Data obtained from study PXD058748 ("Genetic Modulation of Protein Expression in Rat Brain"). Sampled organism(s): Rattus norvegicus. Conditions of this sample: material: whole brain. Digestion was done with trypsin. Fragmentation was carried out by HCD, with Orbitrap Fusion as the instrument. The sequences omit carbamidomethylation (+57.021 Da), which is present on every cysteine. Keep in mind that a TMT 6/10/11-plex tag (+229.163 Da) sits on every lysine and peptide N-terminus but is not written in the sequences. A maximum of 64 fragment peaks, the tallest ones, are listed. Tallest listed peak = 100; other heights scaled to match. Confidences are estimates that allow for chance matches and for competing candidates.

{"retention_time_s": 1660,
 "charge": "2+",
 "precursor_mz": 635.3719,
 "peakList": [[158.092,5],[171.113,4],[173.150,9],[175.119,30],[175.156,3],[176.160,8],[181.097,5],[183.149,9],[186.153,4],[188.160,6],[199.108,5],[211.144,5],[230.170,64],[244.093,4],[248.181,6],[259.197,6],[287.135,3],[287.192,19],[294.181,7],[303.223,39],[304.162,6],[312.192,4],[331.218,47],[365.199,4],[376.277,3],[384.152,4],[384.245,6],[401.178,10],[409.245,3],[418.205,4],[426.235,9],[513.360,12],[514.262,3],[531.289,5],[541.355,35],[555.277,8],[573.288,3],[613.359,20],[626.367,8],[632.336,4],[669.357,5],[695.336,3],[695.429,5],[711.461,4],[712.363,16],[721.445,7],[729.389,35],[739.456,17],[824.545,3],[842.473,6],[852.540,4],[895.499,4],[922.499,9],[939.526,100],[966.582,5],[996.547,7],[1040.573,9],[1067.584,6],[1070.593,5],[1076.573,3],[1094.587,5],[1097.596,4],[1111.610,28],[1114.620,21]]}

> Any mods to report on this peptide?
No, none to report.

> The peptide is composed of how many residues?
Residues: 9.

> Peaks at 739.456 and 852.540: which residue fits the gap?
Gap of 113.084 observed, consistent with residue mass 113.084 for leucine or isoleucine (L/I).

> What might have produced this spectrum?
TPLPTLNER
P(correct): 0.99
Other contenders: none

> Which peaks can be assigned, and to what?
mz,ion
175.119,y1
304.162,y2
418.205,y3
531.289,y4
632.336,y5
729.389,y6
365.199,y6(2+)
842.473,y7
939.526,y8
331.218,b1
541.355,b3
739.456,b5
852.540,b6
966.582,b7
158.092,y1-NH3
287.135,y2-NH3
401.178,y3-NH3
514.262,y4-NH3
712.363,y6-NH3
922.499,y8-NH3
721.445,b5-H2O
303.223,a1
513.360,a3
711.461,a5
824.545,a6
626.367,precursor-H2O(2+)
171.113,PT-CO internal
181.097,PT-H2O internal
183.149,PL-CO internal
199.108,PT internal
211.144,PL internal
244.093,NE internal
294.181,LPT-H2O internal
312.192,LPT internal
409.245,PLPT internal
426.235,PTLN internal
555.277,PTLNE internal
230.170,cleaved tag

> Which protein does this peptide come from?
Serine/threonine-protein kinase MARK2 (Mark2, O08679), residues 6 to 14.

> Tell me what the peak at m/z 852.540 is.
m/z: 852.540 | Ion: b6 | Description: the first 6 residues (TPLPTL), charge 1+